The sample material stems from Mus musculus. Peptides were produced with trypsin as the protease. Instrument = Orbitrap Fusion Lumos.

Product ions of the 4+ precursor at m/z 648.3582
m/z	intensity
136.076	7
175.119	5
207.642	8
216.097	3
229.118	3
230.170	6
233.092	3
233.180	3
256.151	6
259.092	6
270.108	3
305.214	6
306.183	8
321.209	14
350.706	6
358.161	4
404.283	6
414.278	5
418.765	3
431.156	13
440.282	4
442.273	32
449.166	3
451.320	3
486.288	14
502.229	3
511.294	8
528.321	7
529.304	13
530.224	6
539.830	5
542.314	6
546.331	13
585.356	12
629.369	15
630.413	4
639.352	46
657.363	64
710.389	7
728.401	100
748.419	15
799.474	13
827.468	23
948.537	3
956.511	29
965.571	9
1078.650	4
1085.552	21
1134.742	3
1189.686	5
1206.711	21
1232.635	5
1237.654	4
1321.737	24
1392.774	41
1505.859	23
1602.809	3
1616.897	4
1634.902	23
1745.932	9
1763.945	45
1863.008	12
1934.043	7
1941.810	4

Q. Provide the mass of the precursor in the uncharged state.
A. Take the m/z, subtract 1.00728, multiply what remains by 4, and you get 2589.404 Da.

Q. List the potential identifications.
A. [TMTpro]-HSQAVEELADQLEQTK[TMTpro]R 0.99

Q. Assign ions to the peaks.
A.
| m/z | ion |
|---|---|
| 728.401 | b4 |
| 657.363 | b3 |
| 639.352 | b3-H2O |
| 1763.945 | y12 |
| 1392.774 | y9 |
| 442.273 | b1 |
| 956.511 | b6 |
| 1321.737 | y8 |
| 1505.859 | y10 |
| 827.468 | b5 |
| 1634.902 | y11 |
| 1085.552 | b7 |
| 1206.711 | y7 |
| 629.369 | a3 |
| 529.304 | b2 |
| 799.474 | a5 |
| 1863.008 | y13 |
| 965.571 | y5 |
| 1745.932 | y12-H2O |
| 511.294 | b2-H2O |
| 1934.043 | y14 |
| 710.389 | b4-H2O |
| 305.214 | intact tag |
| 259.092 | int EE |
| 256.151 | b2-H2O++ |
| 1189.686 | y7-NH3 |
| 539.830 | y6++ |
| 175.119 | y1 |
| 414.278 | a1 |
| 1616.897 | y11-H2O |
| 1078.650 | y6 |
| 358.161 | int VEE |
| 216.097 | int SQ |
| 418.765 | y4++ |
| 229.118 | int VE |
| 948.537 | y5-NH3 |

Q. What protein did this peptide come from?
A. Myosin-9 (Myh9, Q8VDD5), residues 1194 to 1210.

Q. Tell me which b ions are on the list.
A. b1, b2, b3, b4, b5, b6 and b7.